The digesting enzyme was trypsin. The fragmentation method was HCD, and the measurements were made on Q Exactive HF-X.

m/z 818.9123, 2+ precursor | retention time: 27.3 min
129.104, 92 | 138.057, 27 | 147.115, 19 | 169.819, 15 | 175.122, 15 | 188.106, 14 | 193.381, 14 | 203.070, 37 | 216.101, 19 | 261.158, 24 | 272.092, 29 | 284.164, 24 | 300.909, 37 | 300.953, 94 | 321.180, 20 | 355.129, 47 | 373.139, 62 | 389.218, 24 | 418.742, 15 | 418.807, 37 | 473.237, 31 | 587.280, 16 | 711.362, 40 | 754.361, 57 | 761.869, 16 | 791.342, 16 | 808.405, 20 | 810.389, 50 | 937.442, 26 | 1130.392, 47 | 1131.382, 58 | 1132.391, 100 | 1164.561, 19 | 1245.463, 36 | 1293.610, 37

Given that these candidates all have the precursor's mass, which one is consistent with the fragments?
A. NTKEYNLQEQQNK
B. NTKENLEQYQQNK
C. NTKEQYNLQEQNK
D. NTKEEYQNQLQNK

NTKENLEQYQQNK, choice B. The counts of b and y ions that match are 9 for A, 12 for B, 9 for C and 9 for D.

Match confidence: 99%
Annotated peaks: 129.104 y1-H2O | 147.115 y1 | 188.106 a2 | 216.101 b2 | 261.158 y2 | 389.218 y3 | 473.237 b4 | 587.280 b5 | 711.362 y11 2+ | 761.869 y12 2+ | 808.405 y6 | 810.389 parent-NH3 2+ | 937.442 y7 | 1164.561 y9 | 1293.610 y10